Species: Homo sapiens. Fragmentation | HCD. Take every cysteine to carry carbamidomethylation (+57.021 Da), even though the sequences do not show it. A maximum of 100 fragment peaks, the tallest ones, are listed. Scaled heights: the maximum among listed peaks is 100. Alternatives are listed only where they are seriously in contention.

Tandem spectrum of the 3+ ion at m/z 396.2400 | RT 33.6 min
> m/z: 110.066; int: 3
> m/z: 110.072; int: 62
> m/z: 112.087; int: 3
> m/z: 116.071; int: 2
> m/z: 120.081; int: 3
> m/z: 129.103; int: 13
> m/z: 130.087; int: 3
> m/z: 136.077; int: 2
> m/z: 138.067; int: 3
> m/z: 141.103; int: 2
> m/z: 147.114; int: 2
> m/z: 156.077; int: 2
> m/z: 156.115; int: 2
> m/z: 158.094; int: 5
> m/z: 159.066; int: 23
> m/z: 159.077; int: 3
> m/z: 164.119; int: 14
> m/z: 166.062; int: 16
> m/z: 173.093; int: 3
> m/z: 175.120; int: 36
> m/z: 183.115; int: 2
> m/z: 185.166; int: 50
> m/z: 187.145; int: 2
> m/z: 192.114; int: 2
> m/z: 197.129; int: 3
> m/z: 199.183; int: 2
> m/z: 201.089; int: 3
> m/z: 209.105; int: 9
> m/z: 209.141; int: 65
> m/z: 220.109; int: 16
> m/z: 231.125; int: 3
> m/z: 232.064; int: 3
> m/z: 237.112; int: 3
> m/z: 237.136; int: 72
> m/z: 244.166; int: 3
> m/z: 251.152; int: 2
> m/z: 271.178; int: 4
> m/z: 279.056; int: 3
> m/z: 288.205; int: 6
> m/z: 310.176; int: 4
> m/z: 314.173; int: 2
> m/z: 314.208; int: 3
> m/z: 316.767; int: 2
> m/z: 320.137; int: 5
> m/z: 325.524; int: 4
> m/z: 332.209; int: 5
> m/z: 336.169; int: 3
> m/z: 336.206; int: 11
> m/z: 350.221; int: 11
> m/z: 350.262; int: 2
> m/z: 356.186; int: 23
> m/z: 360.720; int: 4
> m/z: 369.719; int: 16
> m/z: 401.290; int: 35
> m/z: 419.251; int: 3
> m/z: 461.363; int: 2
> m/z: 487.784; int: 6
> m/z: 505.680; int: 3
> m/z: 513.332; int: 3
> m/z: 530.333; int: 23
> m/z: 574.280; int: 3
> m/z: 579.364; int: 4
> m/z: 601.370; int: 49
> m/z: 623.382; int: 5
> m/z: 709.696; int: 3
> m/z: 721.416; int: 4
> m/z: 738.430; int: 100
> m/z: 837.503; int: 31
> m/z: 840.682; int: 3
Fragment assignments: 110.072 [immonium H] | 112.087 [immonium R-NH3] | 158.094 [y1-NH3] | 173.093 [int AE-CO] | 175.120 [y1] | 185.166 [a2] | 201.089 [int AE] | 209.105 [int HA] | 209.141 [int VH-CO] | 237.136 [int VH] | 271.178 [y2-NH3] | 288.205 [y2] | 314.173 [int AEL] | 325.524 [y8^3] | 332.209 [b3-H2O] | 336.206 [int VHV] | 350.221 [b3] | 369.719 [y6^2] | 401.290 [y3] | 419.251 [y7^2] | 487.784 [y8^2] | 530.333 [y4] | 601.370 [y5] | 738.430 [y6] | 837.503 [y7]
Plausible peptides: {"LVHVHAELLR": "90%"}
Formula: C54H91N17O13 | Calculated monoisotopic mass: 1185.6982 Da | Precursor error: -0.0 ppm | Explained intensity: 74% | Backbone bonds with an ion: 8 of 9 | Taxon: Homo sapiens | Precursor neutral mass: 1185.698 Da | Order taken from the database: L1-V2